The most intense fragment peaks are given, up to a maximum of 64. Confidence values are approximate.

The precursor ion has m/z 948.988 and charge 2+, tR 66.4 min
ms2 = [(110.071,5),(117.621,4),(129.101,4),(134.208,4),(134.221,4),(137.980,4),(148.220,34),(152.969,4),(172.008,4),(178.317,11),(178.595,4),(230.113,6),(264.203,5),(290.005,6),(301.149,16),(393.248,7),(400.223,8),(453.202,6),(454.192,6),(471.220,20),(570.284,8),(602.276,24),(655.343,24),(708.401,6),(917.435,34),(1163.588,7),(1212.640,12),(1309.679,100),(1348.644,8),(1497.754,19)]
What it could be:
1. SAAAVSTPPVVPAFPGDADK - probable
Modifications: none; Formula: C85H133N21O28; Calculated monoisotopic mass: 1895.9629 Da; Explained intensity: 65%; Cleavages seen: 7 of 19; Organism: Rhodotorula toruloides; Precursor neutral mass: 1895.961 Da
Labelled peaks:
- y6, 602.276
- y9, 917.435
- y12, 1212.640
- y13, 1309.679
- y13^2, 655.343
- y15, 1497.754
- b3, 230.113
- b4, 301.149
- b5, 400.223
- y1-H2O, 129.101
- b7-H2O, 570.284
- int PPVV, 393.248

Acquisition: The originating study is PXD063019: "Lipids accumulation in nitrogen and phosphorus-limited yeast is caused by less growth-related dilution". Species listed for the study: Yarrowia lipolytica and Rhodotorula toruloides. Recorded for this sample: strain: IFO0880; material: cells; method: label-free data-dependent acquisition, Orbitrap Fusion Lumos. Protease used: trypsin. Fragmentation = HCD.